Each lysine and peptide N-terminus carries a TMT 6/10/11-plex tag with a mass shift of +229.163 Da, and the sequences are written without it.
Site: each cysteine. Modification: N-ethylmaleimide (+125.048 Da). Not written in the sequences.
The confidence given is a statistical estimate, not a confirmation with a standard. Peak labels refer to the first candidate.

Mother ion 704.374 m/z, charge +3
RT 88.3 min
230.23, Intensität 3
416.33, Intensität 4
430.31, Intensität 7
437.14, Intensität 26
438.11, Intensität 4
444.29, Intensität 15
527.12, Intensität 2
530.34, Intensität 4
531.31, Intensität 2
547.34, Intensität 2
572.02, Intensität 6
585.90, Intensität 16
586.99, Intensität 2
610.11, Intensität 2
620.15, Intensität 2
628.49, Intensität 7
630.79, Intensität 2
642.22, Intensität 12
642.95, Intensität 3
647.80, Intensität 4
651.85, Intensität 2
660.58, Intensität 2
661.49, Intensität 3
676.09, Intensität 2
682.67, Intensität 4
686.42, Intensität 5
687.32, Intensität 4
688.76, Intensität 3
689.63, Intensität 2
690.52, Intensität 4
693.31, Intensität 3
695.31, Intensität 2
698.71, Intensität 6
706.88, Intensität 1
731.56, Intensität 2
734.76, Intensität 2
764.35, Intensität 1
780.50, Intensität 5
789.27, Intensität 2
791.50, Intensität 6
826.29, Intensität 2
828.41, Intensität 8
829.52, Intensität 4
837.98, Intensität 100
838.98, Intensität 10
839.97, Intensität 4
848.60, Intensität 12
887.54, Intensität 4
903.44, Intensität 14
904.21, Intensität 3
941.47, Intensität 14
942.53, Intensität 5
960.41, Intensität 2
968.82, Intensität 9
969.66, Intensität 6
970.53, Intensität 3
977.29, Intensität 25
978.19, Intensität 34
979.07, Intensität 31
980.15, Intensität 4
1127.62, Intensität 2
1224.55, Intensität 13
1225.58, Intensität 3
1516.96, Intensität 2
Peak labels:
437.14 → y3 +MMR
828.41 → y6 +EFD
941.47 → y7 +I
1127.62 → y8 +W
1224.55 → y9 +P
791.50 → y10^2 +K
848.60 → y11^2 +N
416.33 → b1 +W
530.34 → b2 +N
887.54 → b3 +K
444.29 → b3^2
585.90 → b5^2 +PW
642.22 → b6^2 +I
780.50 → b8^2 +EF
837.98 → b9^2 +D
903.44 → b10^2 +M
968.82 → b11^2 +M
438.11 → y3 13C
829.52 → y6 13C
942.53 → y7 13C
1225.58 → y9 13C
Top hit: WNKPWIEFDMMR
Estimated probability: 99%
Mods: only the fixed ones; Monoisotopic mass: 2110.0898 Da; Bond coverage: 10 of 11; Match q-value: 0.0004; Taxon: Mus musculus; Precursor neutral mass: 2110.100 Da; Order not shown by the fragments: E7-F8

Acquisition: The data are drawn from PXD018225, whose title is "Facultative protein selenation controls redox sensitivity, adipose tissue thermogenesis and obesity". Species sampled: Mus musculus. Proteolysis: trypsin. Precursors were fragmented using CID; instrument: LTQ Orbitrap Velos. Fragment masses are of low resolution, good to about 0.5 m/z.